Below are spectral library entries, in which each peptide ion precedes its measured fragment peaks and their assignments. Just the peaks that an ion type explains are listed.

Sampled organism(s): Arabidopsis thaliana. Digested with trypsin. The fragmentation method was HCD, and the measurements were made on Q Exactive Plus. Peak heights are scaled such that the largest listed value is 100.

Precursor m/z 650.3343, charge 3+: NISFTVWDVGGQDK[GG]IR
(120.0805, 24) [imm. F],(159.0909, 14) [imm. W],(173.1280, 12) [int. IS-CO],(175.1184, 14) [y1],(183.1123, 15) [int. IS-H2O],(200.1386, 100) [a2],
(201.1225, 9) [int. IS],(207.1117, 8) [int. SF-CO],(228.1333, 27) [b2],(235.1066, 8) [int. SF],(302.1121, 8) [int. WD],(318.1432, 17) [int. SFT-H2O],
(336.1541, 13) [int. SFT],(644.3250, 13) [y10^2],(645.3675, 7) [y4],(830.4445, 14) [y6],(887.4653, 51) [y7],(986.5339, 17) [y8],
(1101.5594, 25) [y9],(1287.6393, 25) [y10]
Est. probability: 99%